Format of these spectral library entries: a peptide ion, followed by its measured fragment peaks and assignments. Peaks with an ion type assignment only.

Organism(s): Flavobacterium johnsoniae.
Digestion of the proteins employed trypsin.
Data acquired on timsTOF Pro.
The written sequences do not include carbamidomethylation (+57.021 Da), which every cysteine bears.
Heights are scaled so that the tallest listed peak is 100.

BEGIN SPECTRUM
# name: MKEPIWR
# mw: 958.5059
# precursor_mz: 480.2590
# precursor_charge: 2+
# mass	Rel. Int.	assignment
361.199	2.7	y2+
371.176	3.8	b3-H2O+
389.187	22.6	b3+
414.738	5.0	y6++
554.307	1.7	y4-NH3+
571.334	100.0	y4+
682.366	12.4	y5-H2O+
700.377	76.3	y5+
828.473	13.6	y6+
959.516	9.4	parent+
END SPECTRUM
Confidence in the match: almost certain

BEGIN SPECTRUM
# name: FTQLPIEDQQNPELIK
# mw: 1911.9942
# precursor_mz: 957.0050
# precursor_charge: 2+
# mass	Rel. Int.	assignment
227.104	6.4	int PE
343.197	11.7	int TQL
359.171	40.5	b3-H2O+
373.277	8.5	y3+
377.182	100.0	b3+
462.274	35.8	a4+
490.266	64.5	b4+
587.314	8.7	b5+
599.377	44.5	y5+
700.408	7.2	b6+
712.376	49.9	y12++
768.910	15.3	y13++
824.450	7.6	y7-NH3+
947.996	10.5	parent-H2O++
948.507	43.1	parent-NH3++
969.540	6.5	y8+
1084.573	16.9	y9+
1213.608	20.1	y10+
1423.750	43.9	y12+
1664.885	29.1	y14+
END SPECTRUM
Confidence in the match: almost certain

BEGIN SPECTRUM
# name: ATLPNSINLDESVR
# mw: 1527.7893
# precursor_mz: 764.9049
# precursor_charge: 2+
# mass	Rel. Int.	assignment
268.166	1.9	b3-H2O+
299.133	1.2	int PNS
490.262	2.3	y4+
566.293	1.1	b6-H2O+
584.306	1.6	b6+
605.294	2.7	y5+
613.314	1.9	y11-H2O++
718.378	1.3	y6+
756.392	3.4	parent-NH3++
832.417	12.3	y7+
945.498	4.4	y8+
1032.528	5.3	y9+
1146.577	2.5	y10+
1226.612	8.3	y11-NH3+
1243.634	100.0	y11+
END SPECTRUM
Confidence in the match: almost certain

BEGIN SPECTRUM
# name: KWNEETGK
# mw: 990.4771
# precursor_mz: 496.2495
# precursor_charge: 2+
# mass	Rel. Int.	assignment
298.155	5.1	b2-NH3+
305.182	12.1	y3+
416.215	4.4	y4-H2O+
434.227	15.0	y4+
487.729	12.3	parent-NH3++
563.271	11.4	y5+
669.303	3.6	b5-H2O+
677.311	44.4	y6+
687.308	4.0	b5+
828.356	4.5	b7-NH3+
845.374	6.8	b7+
863.382	42.3	y7+
991.482	100.0	parent+
END SPECTRUM
Confidence in the match: almost certain